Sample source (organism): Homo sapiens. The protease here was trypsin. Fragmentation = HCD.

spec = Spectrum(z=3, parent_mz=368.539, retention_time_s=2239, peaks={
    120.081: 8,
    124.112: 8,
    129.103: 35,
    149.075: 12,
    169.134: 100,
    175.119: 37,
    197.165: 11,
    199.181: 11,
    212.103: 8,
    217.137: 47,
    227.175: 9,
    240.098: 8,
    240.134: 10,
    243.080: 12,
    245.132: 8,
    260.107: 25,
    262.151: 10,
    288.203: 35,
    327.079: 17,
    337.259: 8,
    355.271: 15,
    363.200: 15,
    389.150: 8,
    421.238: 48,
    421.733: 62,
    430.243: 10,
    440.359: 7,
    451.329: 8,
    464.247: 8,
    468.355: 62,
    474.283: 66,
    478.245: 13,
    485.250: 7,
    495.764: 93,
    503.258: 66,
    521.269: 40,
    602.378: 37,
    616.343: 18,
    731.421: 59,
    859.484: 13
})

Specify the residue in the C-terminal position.
Arginine, written R.

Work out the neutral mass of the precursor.
Taking the proton mass 1.00728 off the m/z and then multiplying by 3 gives 1102.595 Da.

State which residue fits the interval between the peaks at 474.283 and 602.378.
The gap equals 128.095 and corresponds to lysine (K), which has a residue mass of 128.095.

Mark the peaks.
175.119 y1; 217.137 a2; 245.132 b2; 260.107 MQ internal; 288.203 y2; 389.150 MQE internal; 421.238 y6-H2O^2; 421.733 y6-NH3^2; 430.243 y6^2; 474.283 y3; 495.764 y7^2; 602.378 y4; 731.421 y5; 859.484 y6

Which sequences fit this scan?
LMQEKWLR [99%]

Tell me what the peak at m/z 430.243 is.
The peak at m/z 430.243 comes from y6^2, that is, the last 6 residues (QEKWLR), charge 2+.

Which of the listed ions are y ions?
y1, y2, y3, y4, y5, y6 and y7.

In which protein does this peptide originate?
Outer dynein arm-docking complex subunit 4 (ODAD4, Q96NG3), residues 254 to 261.

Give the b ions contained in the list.
b2.